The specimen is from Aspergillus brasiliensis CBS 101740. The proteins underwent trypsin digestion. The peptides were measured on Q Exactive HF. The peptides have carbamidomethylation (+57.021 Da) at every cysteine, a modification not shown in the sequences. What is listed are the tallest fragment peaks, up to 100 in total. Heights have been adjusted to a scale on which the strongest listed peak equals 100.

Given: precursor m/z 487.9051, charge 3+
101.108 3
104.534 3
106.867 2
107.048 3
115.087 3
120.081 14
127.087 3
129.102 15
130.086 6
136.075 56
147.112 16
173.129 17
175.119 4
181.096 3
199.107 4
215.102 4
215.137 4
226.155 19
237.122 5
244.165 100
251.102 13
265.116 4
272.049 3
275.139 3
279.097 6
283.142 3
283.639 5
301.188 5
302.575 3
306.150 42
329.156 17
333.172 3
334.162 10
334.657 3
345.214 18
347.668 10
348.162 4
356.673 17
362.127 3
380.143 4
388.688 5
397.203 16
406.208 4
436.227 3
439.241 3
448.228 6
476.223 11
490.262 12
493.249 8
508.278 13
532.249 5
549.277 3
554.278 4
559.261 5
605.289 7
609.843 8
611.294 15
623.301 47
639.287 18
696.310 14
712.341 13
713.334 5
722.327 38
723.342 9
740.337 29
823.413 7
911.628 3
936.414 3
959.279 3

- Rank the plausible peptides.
  GDRFYTVDYTPK
Estimated probability: 99%

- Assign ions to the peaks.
  101.108 → imm K
120.081 → imm F
129.102 → y1-H2O
130.086 → y1-NH3
136.075 → imm Y
147.112 → y1
181.096 → int(TP-H2O)
199.107 → int(TP)
215.102 → int(VD)
226.155 → y2-H2O
237.122 → int(YT-CO)
244.165 → y2
251.102 → int(DY-CO)
265.116 → int(YT)
279.097 → int(DY)
329.156 → b3
345.214 → y3
380.143 → int(DYT)
448.228 → a4
476.223 → b4
490.262 → y4-H2O
508.278 → y4
559.261 → b9 2+
605.289 → y5-H2O
611.294 → a5
623.301 → y5
639.287 → b5
712.341 → a6
722.327 → b6-H2O
740.337 → b6
823.413 → y7
936.414 → b8-H2O

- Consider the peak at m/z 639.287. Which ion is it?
  The annotation at m/z 639.287 is b5, which stands for the first 5 residues (GDRFY), charge 1+.

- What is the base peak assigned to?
  The ion observed at m/z 244.165 is y2. It represents the last 2 residues (PK), charge 1+.